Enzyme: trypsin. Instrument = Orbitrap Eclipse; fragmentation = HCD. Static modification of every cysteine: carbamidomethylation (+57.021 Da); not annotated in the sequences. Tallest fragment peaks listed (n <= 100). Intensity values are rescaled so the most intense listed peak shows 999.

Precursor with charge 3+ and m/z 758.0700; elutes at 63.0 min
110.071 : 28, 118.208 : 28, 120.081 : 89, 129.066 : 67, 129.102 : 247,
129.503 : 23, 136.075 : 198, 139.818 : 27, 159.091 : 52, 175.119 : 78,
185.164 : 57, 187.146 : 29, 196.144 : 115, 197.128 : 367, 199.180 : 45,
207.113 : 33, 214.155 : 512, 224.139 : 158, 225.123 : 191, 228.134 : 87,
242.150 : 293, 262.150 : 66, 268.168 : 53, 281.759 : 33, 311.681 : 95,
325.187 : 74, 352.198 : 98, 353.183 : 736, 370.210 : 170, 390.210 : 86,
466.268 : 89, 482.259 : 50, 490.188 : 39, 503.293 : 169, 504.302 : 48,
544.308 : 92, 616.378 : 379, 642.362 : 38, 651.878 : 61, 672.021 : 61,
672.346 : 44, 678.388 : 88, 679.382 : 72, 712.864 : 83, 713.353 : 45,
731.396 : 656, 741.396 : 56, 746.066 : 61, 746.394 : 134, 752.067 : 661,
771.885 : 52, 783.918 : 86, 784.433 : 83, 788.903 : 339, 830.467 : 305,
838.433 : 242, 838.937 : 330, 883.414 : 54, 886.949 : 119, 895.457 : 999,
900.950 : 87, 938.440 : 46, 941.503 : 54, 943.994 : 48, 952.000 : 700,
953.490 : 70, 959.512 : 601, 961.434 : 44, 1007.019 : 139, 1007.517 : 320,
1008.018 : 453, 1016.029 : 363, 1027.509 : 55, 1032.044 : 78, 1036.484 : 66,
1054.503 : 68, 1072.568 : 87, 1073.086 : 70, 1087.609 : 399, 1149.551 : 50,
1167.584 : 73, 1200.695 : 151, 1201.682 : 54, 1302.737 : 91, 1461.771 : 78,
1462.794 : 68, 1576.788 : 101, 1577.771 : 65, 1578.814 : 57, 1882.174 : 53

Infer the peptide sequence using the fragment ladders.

Taking the precursor at m/z 758.0700 with its charge of 3+, we get a neutral mass of 2271.188 Da.

Start at 19.018 (water plus a proton) and follow the y series from the C-terminus:
y1 175.119: +156.101 = R
y2 262.150: +87.031 = S
y3 390.210: +128.060 = Q
y4 503.293: +113.083 = L/I
y5 616.378: +113.085 = L/I
y6 731.396: +115.018 = D
y7 830.467: +99.071 = V
y8 959.512: +129.045 = E
y9 1087.609: +128.097 = K
y10 1200.695: +113.086 = L/I
y12 1461.771: +261.076 = tentatively C(+57.02) + T, or M(+15.99) + N, order unknown
y13 1576.788: +115.017 = D
Going from the last y ion to the whole peptide (MH+): 695.41 = a gap, left open

Reading from the N-terminal end, the b series starts at a proton (1.007):
b2 242.150: +241.143 = tentatively L/I + Q, order unknown
b3 370.210: +128.060 = Q

Given the precursor mass, the b ion at 370.210 and the y ion at 1576.788 break bonds that are 326.20 apart: a gap, left open

What the steps support is <241.143>Q<326.20>D<261.076>LKEVDLLQSR; they leave the rest open. Read L as L or I.

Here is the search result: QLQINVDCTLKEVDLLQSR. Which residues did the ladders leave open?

Gap 241.143 -> QL (241.143)
Gap 326.20 -> INV (326.195)
Gap 261.076 -> C[+57.0215]T (261.078)
Whole peptide: calculated 2271.189 Da, measured 2271.188.

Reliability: 99%
Peak identities: 175.119 = y1, 262.150 = y2, 390.210 = y3, 503.293 = y4, 616.378 = y5, 731.396 = y6, 830.467 = y7, 959.512 = y8, 1087.609 = y9, 544.308 = y9(2+), 1200.695 = y10, 1461.771 = y12, 1576.788 = y13, 788.903 = y13(2+), 838.433 = y14(2+), 895.457 = y15(2+), 952.000 = y16(2+), 1016.029 = y17(2+), 1072.568 = y18(2+), 242.150 = b2, 370.210 = b3, 941.503 = y8-H2O, 642.362 = y11-H2O(2+), 886.949 = y15-NH3(2+), 1007.019 = y17-H2O(2+), 1007.517 = y17-NH3(2+), 224.139 = b2-H2O, 225.123 = b2-NH3, 352.198 = b3-H2O, 353.183 = b3-NH3, 466.268 = b4-NH3, 678.388 = b6-H2O, 679.382 = b6-NH3, 1054.503 = b9-H2O, 1167.584 = b10-H2O, 712.864 = b12-H2O(2+), 713.353 = b12-NH3(2+), 214.155 = a2, 752.067 = precursor-H2O(3+), 228.134 = int. IN, 838.937 = y14(2+)+i, 1008.018 = y17-NH3(2+)+i